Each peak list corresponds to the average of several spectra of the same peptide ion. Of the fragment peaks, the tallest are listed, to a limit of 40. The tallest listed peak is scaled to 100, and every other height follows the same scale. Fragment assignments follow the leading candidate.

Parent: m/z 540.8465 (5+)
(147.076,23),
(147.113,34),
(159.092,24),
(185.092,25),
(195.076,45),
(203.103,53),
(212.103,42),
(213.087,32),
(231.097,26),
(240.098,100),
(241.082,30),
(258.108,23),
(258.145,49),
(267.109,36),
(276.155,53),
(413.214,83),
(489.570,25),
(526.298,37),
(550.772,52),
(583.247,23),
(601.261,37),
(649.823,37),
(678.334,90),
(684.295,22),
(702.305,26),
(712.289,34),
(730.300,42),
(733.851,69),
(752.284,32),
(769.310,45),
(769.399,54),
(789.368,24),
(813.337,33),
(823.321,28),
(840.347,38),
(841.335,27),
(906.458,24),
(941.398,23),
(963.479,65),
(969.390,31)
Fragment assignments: 147.113 y1 +K, 276.155 y2 +E, 413.214 y3 +H, 526.298 y4 +L, 769.399 y6 +GW, 906.458 y7 +H, 963.479 y8 +G, 550.772 y9 2+ +H, 649.823 y11 2+ +PT, 678.334 y12 2+ +G, 258.108 b2 +EQ, 258.145 y2-H2O, 733.851 y13-NH3 2+, 240.098 b2-H2O, 241.082 b2-NH3, 769.310 b6-H2O, 840.347 b7-H2O, 841.335 b7-NH3, 969.390 b8-H2O, 203.103 internal ET-CO, 213.087 internal ET-H2O, 231.097 internal ET, 267.109 internal HE, 159.092 Imm-W
Suggested sequence: EQEERDAETEQGPTHGHGWLHEK 0.99
PTMs: none; Chemical formula: C113H166N36O42; Bonds covered: 11 of 22; Protein match: Kininogen-1 (Kng1, O08677); Location: 409-431

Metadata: Sample organism: Mus musculus. Fragmentation type: HCD.